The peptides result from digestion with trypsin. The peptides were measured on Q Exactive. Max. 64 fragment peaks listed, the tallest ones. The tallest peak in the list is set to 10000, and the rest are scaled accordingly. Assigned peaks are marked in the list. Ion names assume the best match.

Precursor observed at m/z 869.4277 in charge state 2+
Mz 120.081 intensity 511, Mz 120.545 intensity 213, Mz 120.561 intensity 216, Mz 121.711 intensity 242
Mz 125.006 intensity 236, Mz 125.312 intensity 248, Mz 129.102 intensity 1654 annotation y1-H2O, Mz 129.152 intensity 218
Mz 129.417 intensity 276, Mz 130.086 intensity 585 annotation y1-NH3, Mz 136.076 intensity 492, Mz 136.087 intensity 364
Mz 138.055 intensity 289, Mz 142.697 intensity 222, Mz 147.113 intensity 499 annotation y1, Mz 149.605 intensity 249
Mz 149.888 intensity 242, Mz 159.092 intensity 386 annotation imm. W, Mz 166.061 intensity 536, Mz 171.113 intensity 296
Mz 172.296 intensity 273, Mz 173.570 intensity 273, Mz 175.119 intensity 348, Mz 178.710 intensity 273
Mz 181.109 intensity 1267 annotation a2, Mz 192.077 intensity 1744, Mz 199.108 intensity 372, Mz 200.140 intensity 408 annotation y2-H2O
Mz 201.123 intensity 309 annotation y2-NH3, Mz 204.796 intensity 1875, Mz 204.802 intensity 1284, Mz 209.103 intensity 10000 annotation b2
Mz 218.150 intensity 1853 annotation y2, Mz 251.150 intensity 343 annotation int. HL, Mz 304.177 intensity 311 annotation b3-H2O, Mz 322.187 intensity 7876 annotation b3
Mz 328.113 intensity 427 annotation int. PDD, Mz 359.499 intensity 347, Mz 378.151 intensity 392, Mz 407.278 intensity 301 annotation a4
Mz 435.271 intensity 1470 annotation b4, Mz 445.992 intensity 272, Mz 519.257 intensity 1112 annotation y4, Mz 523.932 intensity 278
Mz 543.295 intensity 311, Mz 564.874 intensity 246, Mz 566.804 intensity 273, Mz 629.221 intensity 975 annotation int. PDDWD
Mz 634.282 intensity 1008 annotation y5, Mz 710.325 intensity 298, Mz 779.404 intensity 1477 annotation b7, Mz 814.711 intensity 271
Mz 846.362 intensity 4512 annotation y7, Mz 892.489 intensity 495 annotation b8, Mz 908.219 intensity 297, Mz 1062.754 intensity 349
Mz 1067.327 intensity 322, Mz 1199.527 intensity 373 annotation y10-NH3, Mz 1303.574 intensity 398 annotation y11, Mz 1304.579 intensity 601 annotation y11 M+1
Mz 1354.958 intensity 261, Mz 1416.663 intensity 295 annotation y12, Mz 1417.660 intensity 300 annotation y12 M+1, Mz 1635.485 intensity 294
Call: AHLLSQEIPDDWDAK
How sure: 99%
Alternative assignments: n/a
PTMs: none
Calculated mass: 1736.8370 Da
Error: +2.2 ppm
Explained intensity: 72%
Bonds covered: 9 of 14
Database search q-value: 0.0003